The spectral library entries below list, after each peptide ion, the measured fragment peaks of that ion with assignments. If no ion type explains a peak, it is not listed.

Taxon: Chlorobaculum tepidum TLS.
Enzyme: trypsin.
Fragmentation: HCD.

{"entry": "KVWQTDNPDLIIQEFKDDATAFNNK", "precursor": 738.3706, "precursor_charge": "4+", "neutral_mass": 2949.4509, "ions": [[199.180,37,"int LI-CO"],[213.087,87,"int PD"],[227.175,29,"int LI"],[242.150,34,"int IQ"],[258.108,26,"int QE"],[261.156,48,"y2"],[315.145,24,"int WQ"],[326.171,49,"int PDL"],[333.156,39,"int AFN"],[375.199,49,"y3"],[414.252,25,"b3"],[522.268,61,"y4"],[593.303,54,"y5"],[694.349,38,"y6"],[755.351,34,"y13-H2O++"],[755.850,48,"y13-NH3++"],[758.383,50,"b6"],[764.356,31,"y13++"],[765.387,24,"y7"],[820.899,99,"y14++"],[855.401,51,"b7-NH3"],[872.425,80,"b7"],[877.443,30,"y15++"],[995.441,63,"y9"],[1084.505,100,"b9"],[1123.537,35,"y10"],[1197.591,69,"b10"],[1270.606,35,"y11"]]}
Match confidence: confident, 99%

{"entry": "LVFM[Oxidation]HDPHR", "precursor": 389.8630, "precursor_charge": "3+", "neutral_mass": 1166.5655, "ions": [[185.165,58,"a2"],[213.159,15,"b2"],[312.176,11,"y2"],[331.162,18,"y5++"],[409.231,100,"y3"],[524.259,10,"y4"],[661.316,22,"y5"]]}
Match confidence: confident, 99%

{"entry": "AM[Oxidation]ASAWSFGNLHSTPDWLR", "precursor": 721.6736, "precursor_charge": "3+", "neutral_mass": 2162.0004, "ions": [[219.079,77,"b2"],[226.118,10,"b3-CH4SO"],[290.117,33,"b3"],[359.138,17,"b4-H2O"],[474.282,67,"y3"],[506.255,10,"y8++"],[648.327,13,"y11++"],[686.362,52,"y5"],[765.379,21,"y13++"],[787.411,25,"y6"],[858.417,21,"y14++"],[858.919,30,"y14++ iso1"],[874.440,100,"y7"],[893.938,11,"y15++"],[937.448,10,"y16++"],[937.951,20,"y16++ iso1"],[963.968,10,"y17-H2O++"],[972.971,16,"y17++"],[1011.499,84,"y8"],[1124.582,20,"y9"],[1295.647,37,"y11"],[1442.716,15,"y12"],[1529.742,22,"y13"]]}
Match confidence: confident, 99%